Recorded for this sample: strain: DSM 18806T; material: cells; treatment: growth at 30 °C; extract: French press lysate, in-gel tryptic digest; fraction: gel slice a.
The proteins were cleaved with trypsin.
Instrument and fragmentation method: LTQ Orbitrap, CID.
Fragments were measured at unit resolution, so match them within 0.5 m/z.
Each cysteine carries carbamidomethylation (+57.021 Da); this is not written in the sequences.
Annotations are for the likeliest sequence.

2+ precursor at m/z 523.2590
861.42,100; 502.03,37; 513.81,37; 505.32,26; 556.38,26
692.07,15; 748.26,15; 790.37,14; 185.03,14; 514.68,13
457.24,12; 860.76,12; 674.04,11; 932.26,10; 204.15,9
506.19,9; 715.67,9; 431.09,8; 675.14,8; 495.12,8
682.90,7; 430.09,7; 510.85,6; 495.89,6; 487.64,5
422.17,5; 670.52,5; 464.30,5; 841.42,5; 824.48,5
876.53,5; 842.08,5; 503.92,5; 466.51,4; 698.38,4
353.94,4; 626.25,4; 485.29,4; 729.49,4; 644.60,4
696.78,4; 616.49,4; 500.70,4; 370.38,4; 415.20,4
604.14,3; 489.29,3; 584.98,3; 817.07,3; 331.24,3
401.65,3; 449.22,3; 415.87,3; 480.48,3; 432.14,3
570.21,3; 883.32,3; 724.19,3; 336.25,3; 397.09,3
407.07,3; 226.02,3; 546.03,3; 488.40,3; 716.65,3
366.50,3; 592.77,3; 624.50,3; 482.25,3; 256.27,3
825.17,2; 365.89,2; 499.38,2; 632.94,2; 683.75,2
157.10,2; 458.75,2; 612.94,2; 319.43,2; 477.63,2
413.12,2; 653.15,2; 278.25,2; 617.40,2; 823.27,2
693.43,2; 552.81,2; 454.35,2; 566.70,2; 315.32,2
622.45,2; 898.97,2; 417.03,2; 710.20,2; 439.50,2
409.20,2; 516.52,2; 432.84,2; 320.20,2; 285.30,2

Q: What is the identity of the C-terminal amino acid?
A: Lysine, i.e. K.

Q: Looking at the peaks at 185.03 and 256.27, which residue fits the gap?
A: The separation is 71.24, consistent with alanine (A) at residue mass 71.04.

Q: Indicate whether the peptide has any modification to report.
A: No, none.

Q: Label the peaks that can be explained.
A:
- 861.42: y8+
- 513.81: precursor-H2O++
- 790.37: y7+
- 185.03: b2+
- 932.26: y9+
- 204.15: y2+
- 431.09: y8++
- 482.25: b5-H2O+
- 256.27: b3+
- 157.10: a2+

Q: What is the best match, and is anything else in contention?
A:
1. LAADENLDGK (prob. 99%)

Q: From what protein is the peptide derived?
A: Glutamine--fructose-6-phosphate aminotransferase [isomerizing] (glmS, A0A2T5INW7), residues 135 to 144.

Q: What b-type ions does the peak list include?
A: b2 and b3.

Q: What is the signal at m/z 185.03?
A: The peak at m/z 185.03 is the ion b2+, which here means the first 2 residues (LA), charge 1+.

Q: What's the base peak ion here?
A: Identity of m/z 861.42: y8+ - the last 8 residues (ADENLDGK), charge 1+.